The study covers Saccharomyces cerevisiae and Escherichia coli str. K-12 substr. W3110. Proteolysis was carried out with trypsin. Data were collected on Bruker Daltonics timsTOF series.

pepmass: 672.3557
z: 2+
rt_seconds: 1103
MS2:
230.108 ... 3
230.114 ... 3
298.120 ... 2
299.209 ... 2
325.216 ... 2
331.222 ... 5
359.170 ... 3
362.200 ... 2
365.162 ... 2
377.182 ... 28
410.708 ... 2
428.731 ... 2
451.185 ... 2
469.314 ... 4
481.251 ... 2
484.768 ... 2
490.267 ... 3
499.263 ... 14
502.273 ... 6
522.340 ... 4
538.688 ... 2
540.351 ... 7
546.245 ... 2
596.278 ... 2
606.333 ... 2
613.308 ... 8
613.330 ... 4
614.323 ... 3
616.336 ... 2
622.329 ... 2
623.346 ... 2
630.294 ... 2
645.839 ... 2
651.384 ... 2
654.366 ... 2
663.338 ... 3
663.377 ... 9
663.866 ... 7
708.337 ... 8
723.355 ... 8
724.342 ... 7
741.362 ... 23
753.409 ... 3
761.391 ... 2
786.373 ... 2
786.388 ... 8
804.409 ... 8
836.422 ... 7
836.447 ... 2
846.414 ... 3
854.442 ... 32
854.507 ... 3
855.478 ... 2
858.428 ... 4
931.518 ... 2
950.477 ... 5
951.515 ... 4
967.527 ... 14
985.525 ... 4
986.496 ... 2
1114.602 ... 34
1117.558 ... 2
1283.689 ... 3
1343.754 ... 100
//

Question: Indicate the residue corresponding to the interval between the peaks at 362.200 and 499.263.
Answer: The residue mass of histidine (H) is 137.059, which matches the gap of 137.063.

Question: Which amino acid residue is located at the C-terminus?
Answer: The residue is lysine (K).

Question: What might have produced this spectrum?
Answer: TQFIIQNHSQK (prob. 0.99)

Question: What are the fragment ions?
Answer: {"230.114": "b2", "359.170": "b3-H2O", "362.200": "y3", "377.182": "b3", "481.251": "y4-H2O", "490.267": "b4", "499.263": "y4", "596.278": "y5-NH3", "613.308": "y5", "613.330": "y10-NH3(2+)", "723.355": "y6-H2O", "724.342": "y6-NH3", "741.362": "y6", "836.447": "y7-H2O", "854.442": "y7", "967.527": "y8", "1114.602": "y9"}

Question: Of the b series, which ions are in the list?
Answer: b2, b3 and b4.

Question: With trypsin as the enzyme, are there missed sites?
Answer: Zero missed sites.

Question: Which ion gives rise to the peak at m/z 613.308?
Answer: Peak at m/z 613.308, assigned y5: the last 5 residues (NHSQK), charge 1+.